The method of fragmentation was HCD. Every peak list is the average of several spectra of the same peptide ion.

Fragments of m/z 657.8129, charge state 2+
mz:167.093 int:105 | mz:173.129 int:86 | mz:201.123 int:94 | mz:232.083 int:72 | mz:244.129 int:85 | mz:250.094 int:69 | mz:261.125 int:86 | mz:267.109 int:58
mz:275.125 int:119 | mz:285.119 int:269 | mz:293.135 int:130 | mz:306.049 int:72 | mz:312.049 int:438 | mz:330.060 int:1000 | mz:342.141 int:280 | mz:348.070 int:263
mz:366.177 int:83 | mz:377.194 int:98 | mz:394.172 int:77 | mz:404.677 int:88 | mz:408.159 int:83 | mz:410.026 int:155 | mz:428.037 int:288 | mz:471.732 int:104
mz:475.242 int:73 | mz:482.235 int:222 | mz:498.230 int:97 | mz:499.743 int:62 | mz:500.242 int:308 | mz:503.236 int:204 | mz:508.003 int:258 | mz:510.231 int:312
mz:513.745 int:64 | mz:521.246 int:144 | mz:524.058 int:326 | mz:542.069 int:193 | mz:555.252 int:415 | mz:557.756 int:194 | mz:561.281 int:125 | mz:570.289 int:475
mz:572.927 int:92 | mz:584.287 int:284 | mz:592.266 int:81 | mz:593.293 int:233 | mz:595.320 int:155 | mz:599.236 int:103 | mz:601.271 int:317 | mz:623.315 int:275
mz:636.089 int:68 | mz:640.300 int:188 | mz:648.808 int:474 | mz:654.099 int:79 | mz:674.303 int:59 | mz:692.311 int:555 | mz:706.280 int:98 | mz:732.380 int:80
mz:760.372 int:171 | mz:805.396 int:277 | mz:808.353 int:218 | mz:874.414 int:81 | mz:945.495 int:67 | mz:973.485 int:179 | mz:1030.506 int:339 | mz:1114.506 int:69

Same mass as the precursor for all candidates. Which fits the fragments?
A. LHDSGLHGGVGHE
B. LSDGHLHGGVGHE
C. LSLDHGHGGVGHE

Answer: B, LSDGHLHGGVGHE. The matched b and y ions number 16 for A, 19 for B and 15 for C.

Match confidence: 99%
Fragment ions: 173.129 -> a2; 201.123 -> b2; 267.109 -> y2-18; 285.119 -> y2; 342.141 -> y3; 471.732 -> y9^2+; 482.235 -> a5; 498.230 -> y5; 500.242 -> y10^2+; 510.231 -> b5; 555.252 -> y6; 557.756 -> y11^2+; 584.287 -> b12^2+; 592.266 -> y12-18^2+; 595.320 -> a6; 601.271 -> y12^2+; 623.315 -> b6; 648.808 -> p-18^2+; 674.303 -> y7-18; 692.311 -> y7; 732.380 -> a7; 760.372 -> b7; 805.396 -> y8; 874.414 -> b9; 945.495 -> a10; 973.485 -> b10; 1030.506 -> b11; 1114.506 -> y11